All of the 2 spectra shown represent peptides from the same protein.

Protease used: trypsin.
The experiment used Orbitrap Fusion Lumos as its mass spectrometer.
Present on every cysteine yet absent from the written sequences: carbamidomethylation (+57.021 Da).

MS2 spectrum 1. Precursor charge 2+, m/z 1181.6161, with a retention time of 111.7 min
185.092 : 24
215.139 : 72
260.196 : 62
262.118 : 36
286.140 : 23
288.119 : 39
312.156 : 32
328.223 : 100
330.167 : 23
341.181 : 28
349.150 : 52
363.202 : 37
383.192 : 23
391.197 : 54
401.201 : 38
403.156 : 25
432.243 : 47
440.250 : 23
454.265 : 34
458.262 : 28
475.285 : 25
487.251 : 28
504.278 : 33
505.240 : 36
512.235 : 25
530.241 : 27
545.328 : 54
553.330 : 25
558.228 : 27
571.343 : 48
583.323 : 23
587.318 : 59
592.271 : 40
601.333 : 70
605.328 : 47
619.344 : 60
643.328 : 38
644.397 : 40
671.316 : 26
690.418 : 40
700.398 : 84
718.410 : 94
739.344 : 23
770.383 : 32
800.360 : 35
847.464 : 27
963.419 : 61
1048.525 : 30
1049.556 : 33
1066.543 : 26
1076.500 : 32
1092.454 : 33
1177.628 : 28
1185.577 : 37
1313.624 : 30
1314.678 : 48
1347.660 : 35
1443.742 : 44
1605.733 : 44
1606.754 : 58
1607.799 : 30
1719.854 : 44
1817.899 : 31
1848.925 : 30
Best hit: LSEALELYEHQYEIVLGDLK (confident, 99%)
Assigned peaks: {"y2+": 260.196, "int(LGD)": 286.140, "int(SEA)": 288.119, "b3-H2O+": 312.156, "b3+": 330.167, "b4-H2O+": 383.192, "b4+": 401.201, "y4+": 432.243, "y5+": 545.328, "int(YEHQ)": 558.228, "b6+": 643.328, "y6+": 644.397, "b9+": 1048.525, "y10+": 1177.628, "b10+": 1185.577, "b11+": 1313.624, "y12+": 1443.742, "b13+": 1605.733, "b15+": 1817.899, "y15+": 1848.925}

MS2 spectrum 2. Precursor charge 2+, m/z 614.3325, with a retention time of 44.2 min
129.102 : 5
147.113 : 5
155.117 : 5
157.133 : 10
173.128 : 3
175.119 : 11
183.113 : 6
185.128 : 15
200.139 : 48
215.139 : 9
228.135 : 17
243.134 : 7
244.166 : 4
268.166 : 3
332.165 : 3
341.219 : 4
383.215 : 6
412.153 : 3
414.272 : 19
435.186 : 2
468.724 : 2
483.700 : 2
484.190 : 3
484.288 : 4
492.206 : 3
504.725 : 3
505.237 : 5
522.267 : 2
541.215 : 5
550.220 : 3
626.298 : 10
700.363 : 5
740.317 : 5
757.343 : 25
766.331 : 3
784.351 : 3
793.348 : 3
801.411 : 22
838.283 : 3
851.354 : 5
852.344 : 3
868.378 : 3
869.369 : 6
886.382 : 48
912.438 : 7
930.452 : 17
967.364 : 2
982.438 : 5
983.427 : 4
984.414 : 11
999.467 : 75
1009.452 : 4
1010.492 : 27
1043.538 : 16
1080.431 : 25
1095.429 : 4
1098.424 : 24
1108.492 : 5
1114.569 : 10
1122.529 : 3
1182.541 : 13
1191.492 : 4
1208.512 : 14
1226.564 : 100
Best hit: IALETSEHSIK (confident, 99%)
Assigned peaks: {"y1-H2O+": 129.102, "y1+": 147.113, "a2+": 157.133, "b2+": 185.128, "y4+": 484.288, "y9++": 522.267, "y6+": 700.363, "y7+": 801.411, "y8-H2O+": 912.438, "y8+": 930.452, "y9+": 1043.538, "y10+": 1114.569}

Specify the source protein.
Uncharacterized protein (g.16850, A0A1B6FCE2, Cuerna arida).

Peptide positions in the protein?
LSEALELYEHQYEIVLGDLK (124-143), IALETSEHSIK (247-257).

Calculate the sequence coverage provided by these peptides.
A total of 31 of 315 residues (10%).